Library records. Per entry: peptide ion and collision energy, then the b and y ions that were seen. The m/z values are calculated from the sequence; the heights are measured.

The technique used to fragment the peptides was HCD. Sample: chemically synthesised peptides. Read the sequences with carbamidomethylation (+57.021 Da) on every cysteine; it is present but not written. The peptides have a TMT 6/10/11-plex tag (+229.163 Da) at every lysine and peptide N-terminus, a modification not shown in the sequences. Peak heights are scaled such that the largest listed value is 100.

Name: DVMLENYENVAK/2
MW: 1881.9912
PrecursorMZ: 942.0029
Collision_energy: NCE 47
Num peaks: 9
345.197 100 b1
376.276 14 y1
444.266 44 b2
447.313 11 y2
546.381 2 y3
575.306 31 b3
688.390 9 b4
817.433 7 b5
931.476 5 b6

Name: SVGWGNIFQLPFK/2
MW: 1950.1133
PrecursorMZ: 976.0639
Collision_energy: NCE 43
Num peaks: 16
317.202 91 b1
376.276 71 y1
416.271 43 b2
473.292 56 b3
523.344 17 y2
620.397 100 y3
659.371 21 b4
716.393 21 b5
733.481 15 y4
830.436 68 b6
861.540 3 y5
943.520 23 b7
1008.608 3 y6
1090.588 14 b8
1218.647 12 b9
1331.731 2 b10

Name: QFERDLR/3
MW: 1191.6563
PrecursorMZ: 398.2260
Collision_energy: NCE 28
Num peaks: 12
120.081 14 imm(F)
175.119 24 y1
280.169 10 y4^2
288.203 90 y2
358.229 25 b1
395.724 8 b4^2
403.230 11 y3
418.225 3 y6^2
453.238 100 b5^2
505.297 16 b2
509.780 7 b6^2
634.340 9 b3

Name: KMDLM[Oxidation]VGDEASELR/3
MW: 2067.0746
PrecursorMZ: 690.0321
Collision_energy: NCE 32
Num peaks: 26
175.119 17 y1
288.203 37 y2
294.218 6 b1^2
359.738 4 b2^2
417.246 100 y3
473.793 16 b4^2
504.278 3 y4
547.311 20 b5^2
575.315 13 y5
587.428 2 b1
596.845 9 b6^2
625.356 6 b7^2
682.870 13 b8^2
704.357 22 y6
747.391 10 b9^2
782.909 6 b10^2
819.384 6 y7
826.425 4 b11^2
833.496 7 b3
876.406 23 y8
890.947 10 b12^2
946.580 2 b4
947.489 2 b13^2
975.474 14 y9
1122.510 2 y10
1235.594 4 y11

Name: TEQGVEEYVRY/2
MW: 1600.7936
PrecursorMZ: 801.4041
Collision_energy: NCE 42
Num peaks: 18
182.081 20 y1
331.218 48 b1
338.182 14 y2
437.251 34 y3
460.260 36 b2
588.319 37 b3
600.314 38 y4
645.341 100 b4
729.357 24 y5
744.409 73 b5
858.399 10 y6
873.452 78 b6
1002.494 83 b7
1014.489 15 y8
1142.548 16 y9
1165.557 22 b8
1264.626 10 b9
1271.590 8 y10

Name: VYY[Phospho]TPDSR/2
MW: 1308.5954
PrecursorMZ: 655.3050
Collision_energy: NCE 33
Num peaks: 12
175.119 12 y1
262.151 100 y2
329.239 15 b1
377.178 1 y3
474.231 4 y4
492.302 6 b2
575.278 1 y5
735.332 5 b3
836.379 10 b4
981.371 9 y7
1048.459 45 b6
1135.491 3 b7